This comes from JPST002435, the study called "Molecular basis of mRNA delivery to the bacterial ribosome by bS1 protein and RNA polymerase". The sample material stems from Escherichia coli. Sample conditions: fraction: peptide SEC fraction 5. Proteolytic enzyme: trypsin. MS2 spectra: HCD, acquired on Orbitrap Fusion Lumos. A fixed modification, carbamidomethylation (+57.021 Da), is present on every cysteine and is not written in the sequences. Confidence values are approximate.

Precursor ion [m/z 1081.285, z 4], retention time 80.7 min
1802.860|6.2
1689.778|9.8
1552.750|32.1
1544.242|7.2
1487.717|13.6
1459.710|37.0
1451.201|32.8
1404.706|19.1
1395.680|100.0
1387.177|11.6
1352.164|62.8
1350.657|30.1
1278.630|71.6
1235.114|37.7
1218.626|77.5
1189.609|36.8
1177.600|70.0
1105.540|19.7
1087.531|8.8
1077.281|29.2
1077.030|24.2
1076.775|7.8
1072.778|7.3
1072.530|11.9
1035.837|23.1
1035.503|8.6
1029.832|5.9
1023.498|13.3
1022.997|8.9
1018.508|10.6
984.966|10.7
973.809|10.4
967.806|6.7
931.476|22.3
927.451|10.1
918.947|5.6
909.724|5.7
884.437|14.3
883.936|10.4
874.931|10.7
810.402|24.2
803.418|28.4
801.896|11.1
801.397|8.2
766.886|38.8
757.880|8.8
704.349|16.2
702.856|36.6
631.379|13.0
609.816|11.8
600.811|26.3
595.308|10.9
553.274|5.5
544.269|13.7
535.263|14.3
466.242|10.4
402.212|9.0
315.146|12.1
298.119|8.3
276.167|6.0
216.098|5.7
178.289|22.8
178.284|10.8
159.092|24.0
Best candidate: RQGGGTFVQSSLWQSFSDPLVELLSDHPESQYDLLETR, confident, 99%
Modified residues: none
Chemical formula: C191H289N51O64
Theoretical neutral mass: 4321.0927 Da
From protein: Pyruvate dehydrogenase complex repressor (pdhR, P0ACM1)
Position in protein: 67-104
Organism: Escherichia coli
Neutral mass: 4321.111 Da
Order taken from the database: R1-F7, P19-L20, E22-L23, S25-D26, P28-D33, L34-E36, T37-R38
Assignments: 159.092 = imm W | 216.098 = int. QS | 276.167 = y2 | 315.146 = int. WQ | 402.212 = b8++ | 466.242 = b9++ | 544.269 = b11-H2O++ | 553.274 = b11++ | 600.811 = b12-H2O++ | 609.816 = b12++ | 631.379 = y5 | 702.856 = b13++ | 704.349 = b7 | 757.880 = b14-H2O++ | 766.886 = b14++ | 801.397 = b15-H2O++ | 801.896 = b15-NH3++ | 803.418 = b8 | 810.402 = b15++ | 874.931 = b16-H2O++ | 883.936 = b16++ | 884.437 = b16++ M+1 | 918.947 = b17-NH3++ | 927.451 = b17++ | 931.476 = b9 | 984.966 = b18++ | 1018.508 = b10 | 1022.997 = y17++ | 1023.498 = y17++ M+1 | 1035.503 = y26+++ | 1035.837 = y26+++ M+1 | 1072.530 = y18++ | 1076.775 = prec-H2O++++ | 1077.030 = prec-NH3++++ | 1077.281 = prec-NH3++++ M+1 | 1087.531 = b11-H2O | 1105.540 = b11 | 1177.600 = y20++ | 1218.626 = b12 | 1235.114 = y21++ | 1278.630 = y22++ | 1350.657 = y11 | 1352.164 = y23++ | 1387.177 = y24-NH3++ | 1395.680 = y24++ | 1404.706 = b13 | 1451.201 = y25-NH3++ | 1459.710 = y25++ | 1487.717 = y12 | 1544.242 = y26-NH3++ | 1552.750 = y26++ | 1689.778 = y14 | 1802.860 = y15